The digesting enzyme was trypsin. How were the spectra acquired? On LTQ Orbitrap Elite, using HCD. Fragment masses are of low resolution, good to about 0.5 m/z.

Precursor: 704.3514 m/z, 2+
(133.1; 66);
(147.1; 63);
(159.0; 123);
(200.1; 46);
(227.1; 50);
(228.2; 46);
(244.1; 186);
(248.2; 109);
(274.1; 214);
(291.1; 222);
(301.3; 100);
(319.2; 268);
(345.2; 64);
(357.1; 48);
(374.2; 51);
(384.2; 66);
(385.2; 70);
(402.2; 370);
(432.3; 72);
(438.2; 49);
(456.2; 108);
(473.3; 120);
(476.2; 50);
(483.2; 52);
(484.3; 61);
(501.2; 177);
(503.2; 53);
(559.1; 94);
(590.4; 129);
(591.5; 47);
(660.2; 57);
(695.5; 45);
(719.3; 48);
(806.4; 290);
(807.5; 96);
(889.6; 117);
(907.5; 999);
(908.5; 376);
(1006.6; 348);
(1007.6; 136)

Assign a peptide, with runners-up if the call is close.
TGDQVTTDSAIATK (confident, 99%)

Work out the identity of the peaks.
y1 +K at 147.1 | y2 +T at 248.2 | y3 +A at 319.2 | y4 +I at 432.3 | y5 +A at 503.2 | y6 +S at 590.4 | y8 +TD at 806.4 | y9 +T at 907.5 | y10 +V at 1006.6 | b2 +TG at 159.0 | b3 +D at 274.1 | b4 +Q at 402.2 | b5 +V at 501.2 | y3-18 at 301.3 | y11-18^2 at 559.1 | b4-18 at 384.2 | b4-17 at 385.2 | b5-18 at 483.2 | b5-17 at 484.3 | a4 at 374.2 | a5 at 473.3 | parent-18^2 at 695.5 | y6 iso1 at 591.5 | y8 iso1 at 807.5 | y9 iso1 at 908.5 | y10 iso1 at 1007.6

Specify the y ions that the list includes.
y1, y2, y3, y4, y5, y6, y8, y9 and y10.

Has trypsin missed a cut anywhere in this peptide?
Missed sites: 0.

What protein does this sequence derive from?
Isocitrate dehydrogenase [NADP] (Ccel_2576, B8I6R2, Ruminiclostridium cellulolyticum), residues 52 to 65.